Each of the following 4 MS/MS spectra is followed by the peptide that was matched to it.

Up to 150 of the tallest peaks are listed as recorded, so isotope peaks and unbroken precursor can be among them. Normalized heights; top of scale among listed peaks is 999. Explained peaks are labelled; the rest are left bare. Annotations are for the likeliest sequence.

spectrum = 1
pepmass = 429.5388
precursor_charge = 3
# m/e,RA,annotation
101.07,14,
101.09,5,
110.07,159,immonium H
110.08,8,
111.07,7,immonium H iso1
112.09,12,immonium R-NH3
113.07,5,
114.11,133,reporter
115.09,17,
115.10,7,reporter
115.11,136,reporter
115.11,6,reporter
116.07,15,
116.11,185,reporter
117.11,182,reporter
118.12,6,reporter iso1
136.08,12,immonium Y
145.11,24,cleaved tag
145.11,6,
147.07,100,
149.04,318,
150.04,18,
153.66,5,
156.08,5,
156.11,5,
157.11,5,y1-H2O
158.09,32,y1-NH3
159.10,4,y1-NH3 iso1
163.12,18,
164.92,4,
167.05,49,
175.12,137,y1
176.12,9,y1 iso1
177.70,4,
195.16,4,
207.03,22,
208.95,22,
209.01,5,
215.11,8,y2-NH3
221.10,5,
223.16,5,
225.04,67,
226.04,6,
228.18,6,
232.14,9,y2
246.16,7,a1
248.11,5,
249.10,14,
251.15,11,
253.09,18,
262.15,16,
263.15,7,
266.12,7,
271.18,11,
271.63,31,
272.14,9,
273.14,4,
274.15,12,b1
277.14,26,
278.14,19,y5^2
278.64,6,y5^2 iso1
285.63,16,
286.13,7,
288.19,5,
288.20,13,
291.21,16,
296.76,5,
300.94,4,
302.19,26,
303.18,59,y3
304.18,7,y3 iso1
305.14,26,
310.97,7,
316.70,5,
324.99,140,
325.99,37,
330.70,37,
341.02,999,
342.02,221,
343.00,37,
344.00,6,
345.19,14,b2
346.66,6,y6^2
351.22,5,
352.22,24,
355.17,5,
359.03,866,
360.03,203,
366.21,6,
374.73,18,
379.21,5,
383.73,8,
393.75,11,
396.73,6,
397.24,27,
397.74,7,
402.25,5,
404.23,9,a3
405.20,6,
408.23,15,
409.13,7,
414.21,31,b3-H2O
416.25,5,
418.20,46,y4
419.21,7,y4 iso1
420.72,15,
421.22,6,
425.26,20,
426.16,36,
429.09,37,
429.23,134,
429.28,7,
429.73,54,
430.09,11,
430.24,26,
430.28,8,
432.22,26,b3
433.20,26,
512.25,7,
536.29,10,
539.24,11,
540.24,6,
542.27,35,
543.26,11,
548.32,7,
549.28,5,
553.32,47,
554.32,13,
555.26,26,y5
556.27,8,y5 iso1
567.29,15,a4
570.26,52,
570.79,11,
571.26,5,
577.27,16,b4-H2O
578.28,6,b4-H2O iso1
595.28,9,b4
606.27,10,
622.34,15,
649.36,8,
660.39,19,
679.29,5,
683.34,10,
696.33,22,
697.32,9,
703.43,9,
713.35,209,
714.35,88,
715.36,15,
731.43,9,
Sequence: [iTRAQ4plex]-EASYHHDAGR, 90%
Bond coverage: 9 of 9
Protein: Serine/threonine-protein phosphatase 2B catalytic subunit gamma isoform (Ppp3cc, P48455)

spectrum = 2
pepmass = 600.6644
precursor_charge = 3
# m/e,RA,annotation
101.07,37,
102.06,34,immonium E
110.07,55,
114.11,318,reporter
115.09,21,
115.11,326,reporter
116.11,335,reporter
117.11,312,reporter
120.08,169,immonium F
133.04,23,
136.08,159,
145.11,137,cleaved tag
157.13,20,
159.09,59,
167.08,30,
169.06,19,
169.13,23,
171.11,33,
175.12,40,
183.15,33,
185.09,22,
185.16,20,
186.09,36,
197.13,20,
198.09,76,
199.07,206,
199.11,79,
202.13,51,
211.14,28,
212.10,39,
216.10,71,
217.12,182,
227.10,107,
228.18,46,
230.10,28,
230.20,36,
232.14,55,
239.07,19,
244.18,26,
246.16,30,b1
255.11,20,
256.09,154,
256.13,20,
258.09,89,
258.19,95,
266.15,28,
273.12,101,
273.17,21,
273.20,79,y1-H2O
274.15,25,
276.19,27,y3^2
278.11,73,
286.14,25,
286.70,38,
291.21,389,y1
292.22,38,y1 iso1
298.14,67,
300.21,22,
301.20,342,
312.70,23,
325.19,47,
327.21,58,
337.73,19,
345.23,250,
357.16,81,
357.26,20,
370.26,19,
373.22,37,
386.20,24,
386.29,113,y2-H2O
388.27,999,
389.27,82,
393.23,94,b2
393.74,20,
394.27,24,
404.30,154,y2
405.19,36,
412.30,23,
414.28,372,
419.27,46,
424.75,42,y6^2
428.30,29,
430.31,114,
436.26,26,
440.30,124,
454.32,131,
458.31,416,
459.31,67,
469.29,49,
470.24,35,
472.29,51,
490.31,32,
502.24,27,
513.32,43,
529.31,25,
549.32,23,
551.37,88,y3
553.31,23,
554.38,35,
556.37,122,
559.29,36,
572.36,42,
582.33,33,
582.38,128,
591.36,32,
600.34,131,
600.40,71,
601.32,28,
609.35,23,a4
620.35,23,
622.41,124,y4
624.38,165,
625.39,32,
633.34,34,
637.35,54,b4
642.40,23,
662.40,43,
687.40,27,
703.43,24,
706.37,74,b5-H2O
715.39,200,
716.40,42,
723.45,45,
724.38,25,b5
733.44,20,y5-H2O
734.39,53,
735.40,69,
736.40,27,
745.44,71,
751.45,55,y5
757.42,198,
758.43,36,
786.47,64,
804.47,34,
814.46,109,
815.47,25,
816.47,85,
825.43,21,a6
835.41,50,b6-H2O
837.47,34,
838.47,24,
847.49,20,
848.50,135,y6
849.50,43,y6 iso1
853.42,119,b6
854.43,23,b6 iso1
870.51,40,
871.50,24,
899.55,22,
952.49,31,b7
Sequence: [iTRAQ4plex]-TFPFSEVPEAFLK[iTRAQ4plex], 99%
Bond coverage: 11 of 12
Protein: NAD(P)H oxidoreductase RTN4IP1, mitochondrial (Rtn4ip1, Q924D0)

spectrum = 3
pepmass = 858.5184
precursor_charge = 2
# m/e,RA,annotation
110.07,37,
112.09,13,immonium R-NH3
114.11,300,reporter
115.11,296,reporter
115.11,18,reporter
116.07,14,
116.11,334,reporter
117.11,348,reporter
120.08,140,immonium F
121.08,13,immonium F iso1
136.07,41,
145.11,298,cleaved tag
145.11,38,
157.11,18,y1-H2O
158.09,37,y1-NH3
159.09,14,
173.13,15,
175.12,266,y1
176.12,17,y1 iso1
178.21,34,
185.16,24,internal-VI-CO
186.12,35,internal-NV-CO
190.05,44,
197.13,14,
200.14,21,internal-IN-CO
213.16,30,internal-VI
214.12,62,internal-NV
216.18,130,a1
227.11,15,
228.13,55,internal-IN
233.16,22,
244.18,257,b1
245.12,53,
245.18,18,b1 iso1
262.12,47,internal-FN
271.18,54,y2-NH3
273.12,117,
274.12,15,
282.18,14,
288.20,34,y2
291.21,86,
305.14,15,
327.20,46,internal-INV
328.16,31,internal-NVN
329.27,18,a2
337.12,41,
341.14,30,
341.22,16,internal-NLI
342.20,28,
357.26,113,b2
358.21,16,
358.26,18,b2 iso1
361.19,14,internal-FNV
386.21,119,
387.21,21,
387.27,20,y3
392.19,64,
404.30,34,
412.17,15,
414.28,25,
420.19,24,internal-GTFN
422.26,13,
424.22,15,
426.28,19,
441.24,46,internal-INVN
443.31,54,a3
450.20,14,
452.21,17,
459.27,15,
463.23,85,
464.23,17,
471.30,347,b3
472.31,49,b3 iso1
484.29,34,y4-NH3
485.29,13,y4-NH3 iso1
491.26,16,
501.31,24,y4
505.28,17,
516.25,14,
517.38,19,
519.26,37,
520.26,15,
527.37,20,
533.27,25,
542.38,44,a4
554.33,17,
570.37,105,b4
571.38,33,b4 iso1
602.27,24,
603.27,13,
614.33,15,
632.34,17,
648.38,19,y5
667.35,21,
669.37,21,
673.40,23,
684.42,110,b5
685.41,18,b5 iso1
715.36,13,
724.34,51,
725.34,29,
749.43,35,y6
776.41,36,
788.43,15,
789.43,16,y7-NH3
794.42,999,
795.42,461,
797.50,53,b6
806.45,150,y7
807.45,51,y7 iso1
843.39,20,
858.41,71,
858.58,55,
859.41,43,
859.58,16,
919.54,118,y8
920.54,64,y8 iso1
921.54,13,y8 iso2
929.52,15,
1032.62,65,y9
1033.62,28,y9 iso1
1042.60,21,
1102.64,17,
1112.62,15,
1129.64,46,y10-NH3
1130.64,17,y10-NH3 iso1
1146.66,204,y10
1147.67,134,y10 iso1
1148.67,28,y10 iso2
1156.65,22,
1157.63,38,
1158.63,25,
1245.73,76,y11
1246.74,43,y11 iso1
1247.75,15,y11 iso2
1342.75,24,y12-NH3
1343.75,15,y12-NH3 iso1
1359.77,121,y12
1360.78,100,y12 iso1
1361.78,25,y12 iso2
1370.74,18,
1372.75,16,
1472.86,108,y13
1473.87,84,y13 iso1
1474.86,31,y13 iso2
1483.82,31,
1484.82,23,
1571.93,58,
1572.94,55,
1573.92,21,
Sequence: [iTRAQ4plex]-VINVNLIGTFNVIR, 99%
Bond coverage: 13 of 13
Protein: 3-hydroxyacyl-CoA dehydrogenase type-2 (Hsd17b10, O08756)

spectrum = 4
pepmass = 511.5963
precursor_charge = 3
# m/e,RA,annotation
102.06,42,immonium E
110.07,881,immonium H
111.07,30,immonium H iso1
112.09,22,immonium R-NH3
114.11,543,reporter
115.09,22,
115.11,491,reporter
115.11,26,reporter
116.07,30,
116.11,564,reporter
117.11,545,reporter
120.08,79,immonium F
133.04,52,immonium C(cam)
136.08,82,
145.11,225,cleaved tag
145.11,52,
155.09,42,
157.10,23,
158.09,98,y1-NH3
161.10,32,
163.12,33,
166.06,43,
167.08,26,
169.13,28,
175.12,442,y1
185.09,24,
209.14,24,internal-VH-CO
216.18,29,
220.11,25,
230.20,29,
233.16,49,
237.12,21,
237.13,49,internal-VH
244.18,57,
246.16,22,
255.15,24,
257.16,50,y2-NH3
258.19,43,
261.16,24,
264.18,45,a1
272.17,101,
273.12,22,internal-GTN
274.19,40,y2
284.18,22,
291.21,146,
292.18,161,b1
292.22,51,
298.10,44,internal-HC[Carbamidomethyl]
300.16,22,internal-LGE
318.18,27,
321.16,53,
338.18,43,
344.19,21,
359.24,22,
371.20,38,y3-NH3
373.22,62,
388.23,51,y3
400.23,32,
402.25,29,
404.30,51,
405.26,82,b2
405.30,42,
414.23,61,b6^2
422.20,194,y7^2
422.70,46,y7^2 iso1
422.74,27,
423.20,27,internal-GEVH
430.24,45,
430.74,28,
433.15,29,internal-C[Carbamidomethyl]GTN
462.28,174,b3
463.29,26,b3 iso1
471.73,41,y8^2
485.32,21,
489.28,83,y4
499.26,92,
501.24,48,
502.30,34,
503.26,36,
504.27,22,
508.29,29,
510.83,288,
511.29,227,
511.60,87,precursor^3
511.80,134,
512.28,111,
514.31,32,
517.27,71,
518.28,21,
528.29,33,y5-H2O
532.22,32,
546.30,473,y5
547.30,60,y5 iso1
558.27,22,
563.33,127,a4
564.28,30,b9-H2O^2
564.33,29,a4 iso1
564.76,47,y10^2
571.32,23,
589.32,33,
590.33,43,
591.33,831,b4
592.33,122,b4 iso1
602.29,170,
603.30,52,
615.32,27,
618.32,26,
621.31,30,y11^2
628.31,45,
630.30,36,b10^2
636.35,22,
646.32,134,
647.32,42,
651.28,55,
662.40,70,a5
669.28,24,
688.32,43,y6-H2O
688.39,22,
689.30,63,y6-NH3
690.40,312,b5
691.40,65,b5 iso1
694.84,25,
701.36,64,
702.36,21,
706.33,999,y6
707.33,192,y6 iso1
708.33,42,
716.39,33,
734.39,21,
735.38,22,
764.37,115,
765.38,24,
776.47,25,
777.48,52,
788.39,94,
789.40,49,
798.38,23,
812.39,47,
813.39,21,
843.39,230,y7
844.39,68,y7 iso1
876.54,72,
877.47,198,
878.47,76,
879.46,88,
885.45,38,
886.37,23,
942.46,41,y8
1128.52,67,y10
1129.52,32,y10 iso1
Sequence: [iTRAQ4plex]-FLGEVHC[Carbamidomethyl]GTNVR, 99%
Bond coverage: 11 of 11
Protein: Protein-arginine deiminase type-2 (Padi2, Q08642)

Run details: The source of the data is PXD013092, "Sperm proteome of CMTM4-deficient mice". The biological source of the sample is Mus musculus. Recorded for this sample: material: sperm; itraq mix: Cmtm4 knockout and wild type. Digestion was done with trypsin. The instrument was Q Exactive.